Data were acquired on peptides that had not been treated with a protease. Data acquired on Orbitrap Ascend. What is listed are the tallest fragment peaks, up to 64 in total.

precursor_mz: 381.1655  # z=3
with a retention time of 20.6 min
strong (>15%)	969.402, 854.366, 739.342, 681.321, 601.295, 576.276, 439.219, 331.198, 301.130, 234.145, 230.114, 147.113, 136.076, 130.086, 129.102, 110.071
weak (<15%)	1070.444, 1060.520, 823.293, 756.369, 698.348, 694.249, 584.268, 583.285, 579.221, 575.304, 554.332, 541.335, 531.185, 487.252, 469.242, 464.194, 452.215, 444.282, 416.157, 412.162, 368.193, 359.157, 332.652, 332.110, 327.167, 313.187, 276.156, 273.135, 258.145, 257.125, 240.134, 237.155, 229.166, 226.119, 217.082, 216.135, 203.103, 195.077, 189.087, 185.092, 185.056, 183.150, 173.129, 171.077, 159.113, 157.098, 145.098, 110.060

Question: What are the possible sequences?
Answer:
#1 ATDDYHYEK | confident

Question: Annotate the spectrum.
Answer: 110.071 [immonium H] | 129.102 [y1-H2O] | 130.086 [y1-NH3] | 136.076 [immonium Y] | 145.098 [a2] | 147.113 [y1] | 258.145 [y2-H2O] | 276.156 [y2] | 332.110 [int. TDD] | 416.157 [int. DYH] | 439.219 [y3] | 464.194 [int. YHY] | 531.185 [int. DDYH] | 576.276 [y4] | 579.221 [int. DYHY] | 739.342 [y5] | 854.366 [y6] | 969.402 [y7] | 1070.444 [y8]

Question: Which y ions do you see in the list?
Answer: y1, y2, y3, y4, y5, y6, y7 and y8.